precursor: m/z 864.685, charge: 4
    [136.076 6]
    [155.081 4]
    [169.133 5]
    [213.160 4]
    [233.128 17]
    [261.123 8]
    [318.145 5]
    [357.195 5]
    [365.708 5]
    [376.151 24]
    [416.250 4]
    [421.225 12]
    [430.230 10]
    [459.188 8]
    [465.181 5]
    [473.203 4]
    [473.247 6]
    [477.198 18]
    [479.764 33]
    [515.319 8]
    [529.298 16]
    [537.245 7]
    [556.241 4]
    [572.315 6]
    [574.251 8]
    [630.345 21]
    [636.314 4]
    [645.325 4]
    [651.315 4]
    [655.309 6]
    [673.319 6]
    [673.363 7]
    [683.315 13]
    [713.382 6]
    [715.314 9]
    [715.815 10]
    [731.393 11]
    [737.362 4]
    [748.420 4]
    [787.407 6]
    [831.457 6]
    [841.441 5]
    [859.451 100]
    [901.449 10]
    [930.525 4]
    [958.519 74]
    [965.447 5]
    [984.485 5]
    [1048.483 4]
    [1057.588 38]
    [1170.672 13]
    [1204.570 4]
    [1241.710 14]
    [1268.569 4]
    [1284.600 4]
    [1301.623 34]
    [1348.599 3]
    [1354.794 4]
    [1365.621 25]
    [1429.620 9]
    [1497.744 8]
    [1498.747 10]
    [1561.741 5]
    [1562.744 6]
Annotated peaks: y4 537.245, y5 636.314, y6 737.362, y8 965.447, y12 1429.620, y12^2+ 715.314, b1 416.250, b2 515.319, b3 630.345, b4 731.393, b5 859.451, b6 958.519, b7 1057.588, b8 1170.672, b9 1241.710, b10 1354.794, y4-64 473.247, y5-64 572.315, y6-64 673.363, y7-64 787.407, y8-64 901.449, y9-64 1048.483, y11-64 1268.569, y12-64 1365.621, y12-64^2+ 683.315, y14-64 1561.741, b4-18 713.382, b5-18 841.441, a5 831.457, a6 930.525, internal PG 155.081, internal VL 213.160, internal PY-28 233.128, internal PY 261.123, internal PGY 318.145, internal PYD 376.151, internal PGYM[+15.9949] 465.181, internal PYDT 477.198, internal PYDTP 574.251, internal PYDTPV 673.319, immonium Y 136.076, y12^2+ M+1 715.815, y14-64 M+1 1562.744
Candidate peptides:
- [+229.1629]-WVDTQVVLALPYDTPVPGYM[+15.9949]NNTVNTM[+15.9949]R [0.99]
Formula: C151[13C]4H240N37[15N]O47S2; Calculated monoisotopic mass: 3454.7104 Da; Intensity explained: 74%; Bonds covered: 15 of 27; Source protein: Glycogen phosphorylase, liver form (Pygl, Q9ET01); Observed mass: 3454.711 Da; Order not fixed by the main ion series: P11-V16, P17-M20, N25-R28

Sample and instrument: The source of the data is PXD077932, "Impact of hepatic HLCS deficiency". Sampled organism(s): Mus musculus. The sample: run type: fraction series; material: liver; genotype: Hlcs floxed; time: 24 h fasted; tmt mix: eGFP-injected control and iCre-injected Hlcs liver knockout; fraction: 9. Proteolytic enzyme: trypsin. Fragmentation: HCD; instrument: Orbitrap Fusion Lumos.